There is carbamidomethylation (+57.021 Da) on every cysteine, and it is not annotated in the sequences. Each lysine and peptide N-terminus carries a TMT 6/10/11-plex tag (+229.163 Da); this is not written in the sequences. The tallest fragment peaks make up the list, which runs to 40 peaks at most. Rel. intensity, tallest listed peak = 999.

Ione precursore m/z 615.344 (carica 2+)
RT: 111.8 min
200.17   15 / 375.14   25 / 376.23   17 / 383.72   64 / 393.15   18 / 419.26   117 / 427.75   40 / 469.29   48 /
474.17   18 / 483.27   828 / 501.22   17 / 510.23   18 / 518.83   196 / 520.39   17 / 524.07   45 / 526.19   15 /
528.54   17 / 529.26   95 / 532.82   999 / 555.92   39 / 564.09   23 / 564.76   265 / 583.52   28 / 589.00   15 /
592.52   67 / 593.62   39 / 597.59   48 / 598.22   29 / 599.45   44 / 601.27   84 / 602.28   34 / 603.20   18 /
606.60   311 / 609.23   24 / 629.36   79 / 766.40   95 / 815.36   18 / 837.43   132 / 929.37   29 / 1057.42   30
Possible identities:
1) GTLQHAQVF (confidence 0.99)
PTMs: only the fixed ones; Monoisotopic mass: 1228.6767 Da; Explained intensity: 69%; Protein: Cystathionine gamma-lyase (Cth, P18757); Position in protein: 319-327; Species: Rattus norvegicus; Observed mass: 1228.673 Da
Assigned peaks: y3 = 393.15 | y5 = 601.27 | b4 = 629.36 | b5 = 766.40 | b5 2+ = 383.72 | b6 = 837.43 | b6 2+ = 419.26 | b8 2+ = 532.82 | y3-H2O = 375.14 | b3-H2O or b7 2+ = 483.27 | precursor-H2O 2+ = 606.60 | y5 iso1 = 602.28

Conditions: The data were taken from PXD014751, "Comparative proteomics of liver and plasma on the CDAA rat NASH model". The origin of the sample is Rattus norvegicus. Rats were fed a choline-deficient L-amino acid-defined (CDAA) diet with cholesterol to induce NASH or a choline-supplemented (CSAA) control diet, and liver and plasma were profiled by TMT proteomics at 12 weeks to find fibrosis-predictive plasma biomarkers. Healthy and diseased animals were distributed equally across TMT plexes, and the results were integrated with liver RNA-Seq and histology. Sample conditions: strain: Han Wistar (RjHan:WI); time: 12 weeks on diet; diet: CDAA and CSAA animals mixed in one TMT plex. Proteins were subjected to digestion with trypsin. Which instrument and fragmentation? Orbitrap Fusion Lumos and CID. Expect fragment mass errors of up to 0.5 m/z.